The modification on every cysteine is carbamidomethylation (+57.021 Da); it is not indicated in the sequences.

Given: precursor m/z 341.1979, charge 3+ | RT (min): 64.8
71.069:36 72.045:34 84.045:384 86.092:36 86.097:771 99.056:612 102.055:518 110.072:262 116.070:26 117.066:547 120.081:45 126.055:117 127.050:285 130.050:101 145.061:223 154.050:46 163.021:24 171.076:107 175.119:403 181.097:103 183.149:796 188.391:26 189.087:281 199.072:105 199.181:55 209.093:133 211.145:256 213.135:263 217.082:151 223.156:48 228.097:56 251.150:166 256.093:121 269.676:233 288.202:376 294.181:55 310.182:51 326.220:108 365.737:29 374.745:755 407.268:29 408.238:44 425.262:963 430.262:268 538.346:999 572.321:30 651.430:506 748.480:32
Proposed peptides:
  GSEPLLHLR | confident, 99%
PTMs: none
Calculated monoisotopic mass: 1020.5716 Da
Backbone bonds with an ion: 7 of 8
From protein: Urease accessory protein UreH (ureH, Q09067)
Location: 242-250
Taxon: Helicobacter pylori
Observed mass: 1020.572 Da
Residues the ladder does not order: G1-S2
Labelled peaks: 84.045 Imm-E-H2O, 86.097 Imm-L/I, 102.055 Imm-E, 110.072 Imm-H, 117.066 a2, 127.050 b2-H2O, 145.061 b2, 175.119 y1, 183.149 PL-CO internal, 189.087 SE-CO internal, 199.072 SE-H2O internal, 211.145 PL internal, 213.135 y3(2+), 217.082 SE internal, 223.156 LH-CO internal, 251.150 LH internal, 256.093 b3-H2O, 269.676 y4(2+), 288.202 y2, 326.220 y5(2+), 374.745 y6(2+), 408.238 y3-NH3, 425.262 y3, 430.262 y7-H2O(2+), 538.346 y4, 651.430 y5, 748.480 y6

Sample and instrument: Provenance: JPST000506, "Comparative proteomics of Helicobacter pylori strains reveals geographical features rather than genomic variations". Sample conditions: organism: Helicobacter pylori. Proteolysis was carried out with trypsin.